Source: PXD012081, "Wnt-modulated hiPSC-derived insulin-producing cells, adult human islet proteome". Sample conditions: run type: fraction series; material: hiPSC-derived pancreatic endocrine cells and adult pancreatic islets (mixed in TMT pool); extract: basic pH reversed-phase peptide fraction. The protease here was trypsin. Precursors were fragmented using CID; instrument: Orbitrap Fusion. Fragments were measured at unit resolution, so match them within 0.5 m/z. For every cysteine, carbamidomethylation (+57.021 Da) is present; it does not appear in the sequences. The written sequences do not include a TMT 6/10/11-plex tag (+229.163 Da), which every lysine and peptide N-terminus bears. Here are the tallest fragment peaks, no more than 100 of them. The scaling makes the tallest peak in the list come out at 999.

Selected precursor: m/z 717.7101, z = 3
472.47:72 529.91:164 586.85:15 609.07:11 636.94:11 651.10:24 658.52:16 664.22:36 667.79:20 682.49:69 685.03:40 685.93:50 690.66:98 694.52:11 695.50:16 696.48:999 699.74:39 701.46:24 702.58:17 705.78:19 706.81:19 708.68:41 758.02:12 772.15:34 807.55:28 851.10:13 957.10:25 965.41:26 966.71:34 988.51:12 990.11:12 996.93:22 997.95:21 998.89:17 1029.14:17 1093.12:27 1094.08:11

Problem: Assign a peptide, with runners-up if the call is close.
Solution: QIKDDNQEIASM[Oxidation]ER
How sure: secure, 99%

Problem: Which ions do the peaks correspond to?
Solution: b4^2 at 472.47 | b5^2 at 529.91 | b7^2 at 651.10 | b9^2 at 772.15 | b10^2 at 807.55

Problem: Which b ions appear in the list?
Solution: b4, b5, b7, b9 and b10.

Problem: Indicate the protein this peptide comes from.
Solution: Intraflagellar transport protein 74 homolog (IFT74, Q96LB3), residues 311 to 324.

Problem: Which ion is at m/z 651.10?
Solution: The peak at m/z 651.10 is b7^2: the first 7 residues (QIKDDNQ), charge 2+.

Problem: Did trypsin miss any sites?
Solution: 1 left uncut: after K3.